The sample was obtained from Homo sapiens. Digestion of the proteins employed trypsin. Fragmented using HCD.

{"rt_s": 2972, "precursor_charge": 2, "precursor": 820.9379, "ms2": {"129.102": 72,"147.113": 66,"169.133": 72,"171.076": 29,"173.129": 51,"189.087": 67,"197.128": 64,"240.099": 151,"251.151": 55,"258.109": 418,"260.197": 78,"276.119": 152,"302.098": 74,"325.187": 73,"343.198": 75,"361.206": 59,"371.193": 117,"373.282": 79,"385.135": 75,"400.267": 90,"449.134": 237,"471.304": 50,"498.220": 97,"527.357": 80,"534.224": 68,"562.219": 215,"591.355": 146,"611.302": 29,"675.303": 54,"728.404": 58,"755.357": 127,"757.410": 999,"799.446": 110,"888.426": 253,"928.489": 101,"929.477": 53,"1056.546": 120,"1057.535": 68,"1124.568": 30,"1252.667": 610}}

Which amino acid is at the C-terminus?
Residue: lysine (K).

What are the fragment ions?
- 147.113: y1 +K
- 400.267: y3 +PR
- 471.304: y4 +A
- 728.404: y6 +QE
- 799.446: y7 +A
- 928.489: y8 +E
- 1056.546: y9 +Q
- 1252.667: y11 +PV
- 189.087: b2 +TS
- 276.119: b3 +S
- 129.102: y1-18
- 171.076: b2-18
- 258.109: b3-18
- 371.193: b4-18
- 325.187: PVQ internal

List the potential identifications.
TSSIPVQEAQEAPRK
Estimated confidence: 0.99
Competing matches: -

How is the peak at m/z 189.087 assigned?
Peak m/z 189.087 -> b2: the first 2 residues (TS), charge 1+.

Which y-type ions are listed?
y1, y3, y4, y6, y7, y8, y9 and y11.